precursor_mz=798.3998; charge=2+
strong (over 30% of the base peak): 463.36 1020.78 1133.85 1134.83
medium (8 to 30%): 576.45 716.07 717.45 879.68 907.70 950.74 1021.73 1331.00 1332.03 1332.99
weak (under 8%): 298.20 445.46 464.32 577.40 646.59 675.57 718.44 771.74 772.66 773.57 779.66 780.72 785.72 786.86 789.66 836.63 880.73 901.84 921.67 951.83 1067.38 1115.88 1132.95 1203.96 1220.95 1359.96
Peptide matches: {"WAM(+15.99)LGAAGFVIPEAF": "99%"}
Molecular formula: C77H110N16O19S
Calculated mass: 1594.7854 Da
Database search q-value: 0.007
Organism: Selaginella moellendorffii
Cleavage: one end was not made by the enzyme
Order not fixed by the main ion series: W1-A6, G8-F9, P12-E13, A14-F15
Labelled peaks: 445.46 [y4-18], 463.36 [y4], 464.32 [y4 iso1], 576.45 [y5], 577.40 [y5 iso1], 646.59 [b6], 675.57 [y6], 717.45 [b7], 718.44 [b7 iso1], 789.66 [parent-18^2], 879.68 [y8], 880.73 [y8 iso1], 921.67 [b9], 950.74 [y9], 951.83 [y9 iso1], 1020.78 [b10], 1115.88 [b11-18], 1133.85 [b11], 1134.83 [b11 iso1], 1332.03 [a13], 1359.96 [b13]

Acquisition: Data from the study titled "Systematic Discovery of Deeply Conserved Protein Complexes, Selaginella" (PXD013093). Sample organism: Selaginella moellendorffii. Sample details: run type: fraction series; material: green tissue; extract: native protein extract, size exclusion chromatography; fraction: SEC fraction 20. Proteins were subjected to digestion with trypsin. Spectra from Orbitrap Fusion Lumos. The fragment scans are low resolution (about ±0.5 m/z).